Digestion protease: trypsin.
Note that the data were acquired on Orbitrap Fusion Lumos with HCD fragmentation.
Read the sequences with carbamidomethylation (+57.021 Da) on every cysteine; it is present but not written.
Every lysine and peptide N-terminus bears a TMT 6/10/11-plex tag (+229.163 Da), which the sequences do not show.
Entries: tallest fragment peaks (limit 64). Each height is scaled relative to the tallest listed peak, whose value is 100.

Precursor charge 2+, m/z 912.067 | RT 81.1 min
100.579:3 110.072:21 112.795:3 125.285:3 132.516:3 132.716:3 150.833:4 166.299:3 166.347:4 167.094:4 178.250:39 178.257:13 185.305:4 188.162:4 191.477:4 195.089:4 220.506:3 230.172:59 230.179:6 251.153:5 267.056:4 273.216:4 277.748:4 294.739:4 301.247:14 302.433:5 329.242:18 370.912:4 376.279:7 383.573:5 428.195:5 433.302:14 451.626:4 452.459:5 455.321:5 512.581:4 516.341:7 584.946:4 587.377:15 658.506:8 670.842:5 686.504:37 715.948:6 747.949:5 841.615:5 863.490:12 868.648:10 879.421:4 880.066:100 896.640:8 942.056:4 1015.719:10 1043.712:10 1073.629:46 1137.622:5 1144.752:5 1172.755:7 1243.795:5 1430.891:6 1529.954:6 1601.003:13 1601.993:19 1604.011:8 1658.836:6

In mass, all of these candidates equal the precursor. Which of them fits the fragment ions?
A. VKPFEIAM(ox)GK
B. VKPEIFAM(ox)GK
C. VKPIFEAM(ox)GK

C

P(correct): 99%
Explained peaks: 376.279 [y1 +K]; 433.302 [y2 +G]; 1137.622 [y8]; 747.949 [y9++ +K]; 329.242 [b1 +V]; 686.504 [b2 +K]; 896.640 [b4 +PI]; 1043.712 [b5 +F]; 1172.755 [b6 +E]; 1243.795 [b7 +A]; 516.341 [y3-CH4SO]; 587.377 [y4-CH4SO]; 863.490 [y6-CH4SO]; 1073.629 [y8-CH4SO]; 1430.891 [y9-CH4SO]; 715.948 [y9-CH4SO++]; 301.247 [a1]; 658.506 [a2]; 868.648 [a4]; 1015.719 [a5]; 880.066 [precursor-CH4SO++]; 230.172 [intact tag]